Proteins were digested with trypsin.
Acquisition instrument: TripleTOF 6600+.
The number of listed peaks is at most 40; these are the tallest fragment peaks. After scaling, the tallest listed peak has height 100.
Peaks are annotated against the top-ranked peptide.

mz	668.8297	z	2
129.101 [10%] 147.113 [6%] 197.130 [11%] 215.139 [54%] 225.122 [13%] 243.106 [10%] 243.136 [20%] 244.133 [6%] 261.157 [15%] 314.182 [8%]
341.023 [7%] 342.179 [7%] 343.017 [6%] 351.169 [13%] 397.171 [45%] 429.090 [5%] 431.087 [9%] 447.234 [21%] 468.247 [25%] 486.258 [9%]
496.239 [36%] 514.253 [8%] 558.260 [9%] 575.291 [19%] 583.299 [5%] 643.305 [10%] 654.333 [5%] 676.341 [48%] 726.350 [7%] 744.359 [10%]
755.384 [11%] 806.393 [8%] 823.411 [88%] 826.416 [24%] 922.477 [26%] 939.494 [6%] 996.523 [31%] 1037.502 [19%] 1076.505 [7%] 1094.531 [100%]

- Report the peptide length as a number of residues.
  A total of 11 residues.

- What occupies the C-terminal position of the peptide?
  Lysine [K].

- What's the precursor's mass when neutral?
  That works out to 1335.645 Da: (m/z − 1.00728) × 2.

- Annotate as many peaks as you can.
  147.113  y1 +K
261.157  y2 +N
447.234  y3 +W
575.291  y4 +Q
676.341  y5 +T
823.411  y6 +F
922.477  y7 +V
1037.502  y8 +D
1094.531  y9 +G
243.136  b2 +EI
514.253  b5 +GDV
1076.505  b9
129.101  y1-18
244.133  y2-17
558.260  y4-17
806.393  y6-17
225.122  b2-18
397.171  b4-18
496.239  b5-18
643.305  b6-18
744.359  b7-18
215.139  a2
486.258  a5

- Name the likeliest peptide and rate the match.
  EIGDVFTQWNK (0.99)
Probably co-isolated: AGNVGIATAFFNR [z=2] - b4 342.179, y4 583.299, y5 654.333, y6 755.384, y7 826.416, y9 996.523